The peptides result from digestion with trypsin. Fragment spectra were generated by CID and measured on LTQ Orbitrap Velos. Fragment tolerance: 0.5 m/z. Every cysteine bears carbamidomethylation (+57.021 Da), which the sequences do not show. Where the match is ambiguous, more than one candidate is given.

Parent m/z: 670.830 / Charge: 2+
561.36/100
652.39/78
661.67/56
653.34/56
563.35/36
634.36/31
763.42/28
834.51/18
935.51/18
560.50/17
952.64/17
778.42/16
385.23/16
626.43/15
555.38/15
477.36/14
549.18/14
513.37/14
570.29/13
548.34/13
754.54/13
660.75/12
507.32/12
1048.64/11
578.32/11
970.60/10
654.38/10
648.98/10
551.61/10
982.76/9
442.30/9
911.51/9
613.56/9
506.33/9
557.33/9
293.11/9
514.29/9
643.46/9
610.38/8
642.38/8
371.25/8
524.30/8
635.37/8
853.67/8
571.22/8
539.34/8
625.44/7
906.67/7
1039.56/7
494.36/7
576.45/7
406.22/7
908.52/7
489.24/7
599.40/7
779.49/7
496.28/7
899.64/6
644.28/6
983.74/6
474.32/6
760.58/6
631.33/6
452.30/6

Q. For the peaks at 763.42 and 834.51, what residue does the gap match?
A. Here the gap is 71.09, a match for alanine (A) with its residue mass of 71.04.

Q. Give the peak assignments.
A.
293.11  b2
406.22  b3
489.24  b4-18
507.32  b4
563.35  y5
578.32  b5
634.36  y6
635.37  y6 13C
661.67  prec-18^2
763.42  y7
778.42  b7
779.49  b7 13C
834.51  y8
935.51  y9
1048.64  y10

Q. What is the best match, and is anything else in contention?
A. YELTAEAPGFSR (firm)

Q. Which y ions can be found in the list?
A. y5, y6, y7, y8, y9 and y10.

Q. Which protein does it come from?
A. PDZ domain protein (MXAN_6725, Q1CXN1), residues 227 to 238.

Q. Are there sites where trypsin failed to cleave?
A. Zero missed sites.